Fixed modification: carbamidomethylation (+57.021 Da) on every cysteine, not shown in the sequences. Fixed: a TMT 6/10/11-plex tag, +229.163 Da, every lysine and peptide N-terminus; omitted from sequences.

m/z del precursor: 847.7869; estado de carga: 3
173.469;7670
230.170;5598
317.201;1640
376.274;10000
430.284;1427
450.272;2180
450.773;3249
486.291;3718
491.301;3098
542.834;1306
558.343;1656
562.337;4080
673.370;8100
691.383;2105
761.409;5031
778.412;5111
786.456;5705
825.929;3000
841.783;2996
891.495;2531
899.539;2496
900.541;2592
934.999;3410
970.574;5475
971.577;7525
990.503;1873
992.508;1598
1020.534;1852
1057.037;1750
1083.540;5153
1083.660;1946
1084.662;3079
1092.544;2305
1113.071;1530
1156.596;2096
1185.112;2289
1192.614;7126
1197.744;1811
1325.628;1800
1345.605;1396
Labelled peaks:
230.170: intact tag
317.201: b1
376.274: y1
430.284: b2
491.301: y2
558.343: b3
562.337: y3
673.370: b4
691.383: y4
778.412: y5
786.456: b5
841.783: parent-18^3
891.495: y6
899.539: b6
900.541: b6 isotope
934.999: y15^2
970.574: b7
992.508: y16^2
1020.534: y7
1083.660: b8
1113.071: y18^2
1345.605: y10
Peptide call: SLQDIIAILGMDELSEADK plus a sodium ion in place of a proton (+21.982 Da), site not determined - probable
Species: Chaetomium thermophilum
Precursor neutral mass: 2540.339 Da

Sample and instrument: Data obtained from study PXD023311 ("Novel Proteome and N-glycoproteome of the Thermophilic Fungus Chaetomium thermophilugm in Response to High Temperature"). Sample origin: Thermochaetoides thermophila. Recorded for this sample: strain: CGMCC 3.17990; material: mycelium; medium: CCM medium; time: 3 days growth; temperature: 30, 50 and 55 °C mixed in one TMT set; fraction: 3. The proteins underwent trypsin digestion. For these measurements the instrument was Q Exactive Plus and fragmentation was done by HCD.